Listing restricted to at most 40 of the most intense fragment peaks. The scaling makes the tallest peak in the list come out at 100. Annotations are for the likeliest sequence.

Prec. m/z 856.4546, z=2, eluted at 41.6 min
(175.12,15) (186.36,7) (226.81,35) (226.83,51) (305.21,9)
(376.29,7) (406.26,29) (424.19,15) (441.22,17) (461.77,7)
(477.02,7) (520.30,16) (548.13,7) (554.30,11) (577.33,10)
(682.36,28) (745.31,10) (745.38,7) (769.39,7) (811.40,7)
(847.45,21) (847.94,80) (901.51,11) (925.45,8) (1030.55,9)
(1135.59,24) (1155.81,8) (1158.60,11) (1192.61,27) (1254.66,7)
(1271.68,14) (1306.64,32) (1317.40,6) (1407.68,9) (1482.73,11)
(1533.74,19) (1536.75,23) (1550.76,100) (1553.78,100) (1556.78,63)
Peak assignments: 175.12 (y1+ +R), 441.22 (y3+ +HE), 554.30 (y4+ +L), 682.36 (y5+ +Q), 811.40 (y6+ +E), 925.45 (y7+ +N), 1135.59 (y9+ +PL), 1192.61 (y10+ +G), 1306.64 (y11+ +N), 406.26 (b1+ +(+304.21)-T), 520.30 (b2+ +N), 577.33 (b3+ +G), 901.51 (b6+ +PLN), 1030.55 (b7+ +E), 1158.60 (b8+ +Q), 1271.68 (b9+ +L), 769.39 (b11++ +HE), 424.19 (y3-NH3+), 1254.66 (b9-NH3+), 847.45 (precursor-H2O++), 847.94 (precursor-NH3++), 305.21 (cleaved tag)
Best hit: (+304.21)-TNGPLNEQLHER
Estimated probability: 99%
Modifications: a TMTpro tag on the N-terminus; Matched intensity: 46%; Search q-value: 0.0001; Residues whose order the peaks leave open: P4-L5, H10-E11

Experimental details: Digestion: trypsin. Which instrument? Orbitrap Fusion Lumos.